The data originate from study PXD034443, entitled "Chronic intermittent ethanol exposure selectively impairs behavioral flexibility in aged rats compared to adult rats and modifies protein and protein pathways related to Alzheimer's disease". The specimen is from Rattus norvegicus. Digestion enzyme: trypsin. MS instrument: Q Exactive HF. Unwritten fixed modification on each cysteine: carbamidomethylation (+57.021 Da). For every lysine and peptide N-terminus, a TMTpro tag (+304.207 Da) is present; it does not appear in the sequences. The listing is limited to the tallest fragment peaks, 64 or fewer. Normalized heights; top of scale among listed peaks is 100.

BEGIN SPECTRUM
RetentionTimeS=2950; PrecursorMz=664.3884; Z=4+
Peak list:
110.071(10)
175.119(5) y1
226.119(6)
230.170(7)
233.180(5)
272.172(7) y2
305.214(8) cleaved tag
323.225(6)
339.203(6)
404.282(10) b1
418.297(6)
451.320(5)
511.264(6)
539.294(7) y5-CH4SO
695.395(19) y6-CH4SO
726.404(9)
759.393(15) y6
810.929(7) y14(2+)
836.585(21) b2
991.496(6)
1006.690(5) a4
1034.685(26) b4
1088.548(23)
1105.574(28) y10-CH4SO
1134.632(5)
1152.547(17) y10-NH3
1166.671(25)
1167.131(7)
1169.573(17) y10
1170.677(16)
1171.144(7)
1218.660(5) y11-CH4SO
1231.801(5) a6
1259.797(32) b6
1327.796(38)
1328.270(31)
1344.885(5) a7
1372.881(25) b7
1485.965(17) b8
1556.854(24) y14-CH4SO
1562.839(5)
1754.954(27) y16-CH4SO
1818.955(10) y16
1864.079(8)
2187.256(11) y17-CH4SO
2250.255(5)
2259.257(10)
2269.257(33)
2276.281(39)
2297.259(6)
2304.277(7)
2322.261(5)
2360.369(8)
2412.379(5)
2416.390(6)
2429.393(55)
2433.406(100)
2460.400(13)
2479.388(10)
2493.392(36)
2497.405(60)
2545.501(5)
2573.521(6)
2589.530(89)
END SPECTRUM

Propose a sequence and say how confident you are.
VKPTPQLLPPTDRPM[Oxidation]SPR, probability 99%

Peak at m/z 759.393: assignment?
m/z 759.393 corresponds to y6, i.e. the last 6 residues (RPMSPR), charge 1+.

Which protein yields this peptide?
Caskin-1 (Caskin1, Q8VHK2), residues 805 to 822.

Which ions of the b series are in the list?
b1, b2, b4, b6, b7 and b8.